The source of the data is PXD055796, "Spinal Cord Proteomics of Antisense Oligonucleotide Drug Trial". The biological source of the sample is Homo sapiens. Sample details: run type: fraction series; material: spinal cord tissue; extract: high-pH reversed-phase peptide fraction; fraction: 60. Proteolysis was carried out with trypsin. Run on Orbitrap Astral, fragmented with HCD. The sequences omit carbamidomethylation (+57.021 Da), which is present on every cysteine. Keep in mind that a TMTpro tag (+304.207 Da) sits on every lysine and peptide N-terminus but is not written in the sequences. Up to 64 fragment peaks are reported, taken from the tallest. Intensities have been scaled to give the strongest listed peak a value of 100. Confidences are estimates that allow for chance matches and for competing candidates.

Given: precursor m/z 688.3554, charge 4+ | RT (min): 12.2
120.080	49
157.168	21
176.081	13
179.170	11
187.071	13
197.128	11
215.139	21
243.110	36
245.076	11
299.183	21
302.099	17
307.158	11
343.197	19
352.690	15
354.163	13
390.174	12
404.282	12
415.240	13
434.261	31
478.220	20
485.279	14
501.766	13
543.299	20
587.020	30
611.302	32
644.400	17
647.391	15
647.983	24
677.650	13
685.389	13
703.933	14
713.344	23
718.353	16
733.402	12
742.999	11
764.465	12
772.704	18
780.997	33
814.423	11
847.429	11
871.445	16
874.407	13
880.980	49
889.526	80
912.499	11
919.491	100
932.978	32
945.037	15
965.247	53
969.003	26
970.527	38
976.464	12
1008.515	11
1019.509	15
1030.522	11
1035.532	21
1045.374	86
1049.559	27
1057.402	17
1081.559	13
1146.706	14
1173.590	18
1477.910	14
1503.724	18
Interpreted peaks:
  120.080 F immonium
  970.527 y6
  434.261 b1
  343.197 y3^2
  871.445 y5
  1081.559 y7-18
  685.389 y3
  733.402 b4
  814.423 y4
First choice: ELGEDSTFGNALIEVGESM(+15.99)K
ID confidence: good, 90%
Other candidates: none found
Monoisotopic mass: 2749.3977 Da
Precursor error: -1.9 ppm
Share of listed intensity explained: 14%
Bond coverage: 6 of 19
Protein: Endophilin-A3 (SH3GL3, Q99963)
Position in protein: 103-122
Taxon: Homo sapiens
Observed mass: 2749.392 Da
Order not fixed by the main ion series: L2-E4, D5-E14, S18-K20